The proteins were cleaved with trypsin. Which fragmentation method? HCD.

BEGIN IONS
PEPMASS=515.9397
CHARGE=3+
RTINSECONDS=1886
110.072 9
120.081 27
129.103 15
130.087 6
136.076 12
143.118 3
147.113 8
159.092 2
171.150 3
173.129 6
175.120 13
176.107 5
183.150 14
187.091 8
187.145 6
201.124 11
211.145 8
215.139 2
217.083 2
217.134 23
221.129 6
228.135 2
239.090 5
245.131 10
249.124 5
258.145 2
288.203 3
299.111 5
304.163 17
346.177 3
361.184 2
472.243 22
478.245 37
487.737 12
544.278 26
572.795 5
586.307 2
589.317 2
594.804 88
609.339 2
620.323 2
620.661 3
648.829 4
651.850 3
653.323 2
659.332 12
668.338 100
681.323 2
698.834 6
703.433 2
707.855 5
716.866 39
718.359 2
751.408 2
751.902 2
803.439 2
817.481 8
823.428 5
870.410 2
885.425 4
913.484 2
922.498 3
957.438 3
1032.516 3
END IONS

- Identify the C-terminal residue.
  Arginine, written R.

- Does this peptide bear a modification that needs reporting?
  Nope.

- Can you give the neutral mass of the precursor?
  1544.797 Da, calculated as (m/z − 1.00728) × 3.

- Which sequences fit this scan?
  LPFTISPSRNEER
Confidence: confident, 99%

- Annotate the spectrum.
  immonium F = 120.081, internal IS-CO = 173.129, y1+ = 175.120, a2+ = 183.150, internal TI-CO = 187.145, internal IS = 201.124, b2+ = 211.145, internal TI = 215.139, internal PF-CO = 217.134, internal FT-CO = 221.129, internal PF = 245.131, internal FT = 249.124, y2+ = 304.163, internal PFT = 346.177, y12+++ = 478.245, y8++ = 487.737, y9++ = 544.278, y10++ = 594.804, y11-H2O++ = 659.332, y11++ = 668.338, y12-H2O++ = 707.855, y12++ = 716.866, y7-NH3+ = 870.410, y8-NH3+ = 957.438